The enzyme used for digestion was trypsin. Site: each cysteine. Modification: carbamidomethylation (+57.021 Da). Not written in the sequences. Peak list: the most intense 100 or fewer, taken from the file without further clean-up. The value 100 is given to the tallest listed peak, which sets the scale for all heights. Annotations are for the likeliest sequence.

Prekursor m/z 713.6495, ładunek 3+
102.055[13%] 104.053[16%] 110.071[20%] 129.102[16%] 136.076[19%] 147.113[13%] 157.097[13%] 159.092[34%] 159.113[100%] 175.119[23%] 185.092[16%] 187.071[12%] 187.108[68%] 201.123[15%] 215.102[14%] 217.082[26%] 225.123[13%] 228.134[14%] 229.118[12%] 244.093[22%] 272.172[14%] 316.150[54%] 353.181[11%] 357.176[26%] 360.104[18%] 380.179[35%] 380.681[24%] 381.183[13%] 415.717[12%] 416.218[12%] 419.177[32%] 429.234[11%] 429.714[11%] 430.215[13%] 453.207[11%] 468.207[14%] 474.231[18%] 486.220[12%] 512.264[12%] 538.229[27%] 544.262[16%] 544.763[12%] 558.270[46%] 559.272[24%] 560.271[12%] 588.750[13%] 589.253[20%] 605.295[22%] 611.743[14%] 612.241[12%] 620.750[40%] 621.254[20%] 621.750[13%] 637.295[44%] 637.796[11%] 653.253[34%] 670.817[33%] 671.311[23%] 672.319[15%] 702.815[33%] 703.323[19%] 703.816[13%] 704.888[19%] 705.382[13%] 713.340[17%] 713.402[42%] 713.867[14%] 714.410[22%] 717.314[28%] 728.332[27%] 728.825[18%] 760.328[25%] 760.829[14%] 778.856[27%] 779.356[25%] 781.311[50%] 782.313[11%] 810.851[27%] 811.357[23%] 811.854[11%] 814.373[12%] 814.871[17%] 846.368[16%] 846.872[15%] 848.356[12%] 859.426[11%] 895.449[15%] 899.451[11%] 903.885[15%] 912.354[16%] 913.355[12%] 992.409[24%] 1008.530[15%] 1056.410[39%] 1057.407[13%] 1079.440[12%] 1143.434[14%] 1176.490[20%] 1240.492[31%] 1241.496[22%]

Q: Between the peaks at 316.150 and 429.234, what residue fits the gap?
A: Observed 113.084, residue mass 113.084, matched to leucine or isoleucine (L/I).

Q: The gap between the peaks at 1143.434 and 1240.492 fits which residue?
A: Observed 97.058, residue mass 97.053, matched to proline (P).

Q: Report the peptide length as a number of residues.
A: It has 19 residues.

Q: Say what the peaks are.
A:
Imm-E 102.06
Imm-M 104.05
a2 159.11
y1 175.12
b2 187.11
b3 316.15
IQD internal 357.18
b4 429.23
y4-CH4SO 474.23
EIQD internal 486.22
y4 538.23
y11-CH4SO²⁺ 588.75
y5-CH4SO 589.25
y11-H2O²⁺ 611.74
y11-H2O²⁺ iso1 612.24
y11²⁺ 620.75
y11²⁺ iso1 621.25
y11²⁺ iso2 621.75
y5 653.25
y6-CH4SO 717.31
y6 781.31
y6 iso1 782.31
y7-CH4SO 848.36
b8 899.45
y16-NH3²⁺ 903.89
y7 912.35
y7 iso1 913.36
y9-CH4SO 992.41
y9 1056.41
y9 iso1 1057.41
y10-CH4SO 1079.44
y10 1143.43
y11-CH4SO 1176.49
y11 1240.49
y11 iso1 1241.50

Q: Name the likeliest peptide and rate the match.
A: SVEIQDINPSGSMQDSM[Oxidation]ER
How sure: very high
Next best: n/a

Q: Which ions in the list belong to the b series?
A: b2, b3, b4 and b8.

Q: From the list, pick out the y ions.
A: y1, y4, y5, y6, y7, y9, y10 and y11.

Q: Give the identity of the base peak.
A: You are looking at a2 at m/z 159.113, which corresponds to the first 2 residues (SV), charge 1+, minus CO.

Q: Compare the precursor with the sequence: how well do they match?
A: The error is +0.5 ppm relative to the theoretical m/z of 713.6491.